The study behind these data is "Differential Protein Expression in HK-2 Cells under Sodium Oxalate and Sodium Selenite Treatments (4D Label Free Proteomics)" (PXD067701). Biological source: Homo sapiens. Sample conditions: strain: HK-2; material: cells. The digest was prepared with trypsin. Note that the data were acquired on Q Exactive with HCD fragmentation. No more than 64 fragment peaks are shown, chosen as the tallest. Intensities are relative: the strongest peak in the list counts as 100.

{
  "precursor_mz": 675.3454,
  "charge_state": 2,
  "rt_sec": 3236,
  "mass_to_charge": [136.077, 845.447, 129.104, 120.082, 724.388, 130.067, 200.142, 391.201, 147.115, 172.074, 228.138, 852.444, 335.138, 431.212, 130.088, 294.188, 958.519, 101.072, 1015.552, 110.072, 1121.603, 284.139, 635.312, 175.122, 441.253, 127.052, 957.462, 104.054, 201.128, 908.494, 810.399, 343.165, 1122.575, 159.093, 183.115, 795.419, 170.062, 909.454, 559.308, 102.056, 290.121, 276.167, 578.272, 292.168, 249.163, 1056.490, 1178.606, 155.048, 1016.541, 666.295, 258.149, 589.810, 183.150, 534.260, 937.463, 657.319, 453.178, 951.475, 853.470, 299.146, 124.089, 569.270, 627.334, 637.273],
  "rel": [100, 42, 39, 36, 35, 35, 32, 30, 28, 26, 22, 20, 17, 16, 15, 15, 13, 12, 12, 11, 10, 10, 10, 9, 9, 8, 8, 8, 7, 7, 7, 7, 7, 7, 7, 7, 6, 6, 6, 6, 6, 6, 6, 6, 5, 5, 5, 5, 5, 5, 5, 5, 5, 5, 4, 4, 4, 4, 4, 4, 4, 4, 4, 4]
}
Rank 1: GNYYKPWFFK
Certainty: confident, 99%
PTMs: none; Molecular formula: C70H88N14O14; Calculated mass: 1348.6604 Da; Precursor mass error: +11.7 ppm; Intensity explained: 47%; Cleavages seen: 7 of 9; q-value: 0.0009; From protein: Delta(24)-sterol reductase (DHCR24, Q15392); Taxon: Homo sapiens; Measured neutral mass: 1348.676 Da; Termini: one end was not made by the enzyme; Order taken from the database: G1-N2, Y4-K5
Labelled peaks:
ion	m/z
Imm-Y	136.077
y(1)-H2O	129.104
Imm-F	120.082
y(5)	724.388
y(1)	147.115
b(2)	172.074
b(3)	335.138
int(PWF)	431.212
y(1)-NH3	130.088
y(2)	294.188
y(7)	1015.552
y(3)	441.253
Imm-W	159.093
int(KPWF)	559.308
b(8)	1056.490
y(8)	1178.606
b(2)-NH3	155.048
y(8)++	589.810
y(4)	627.334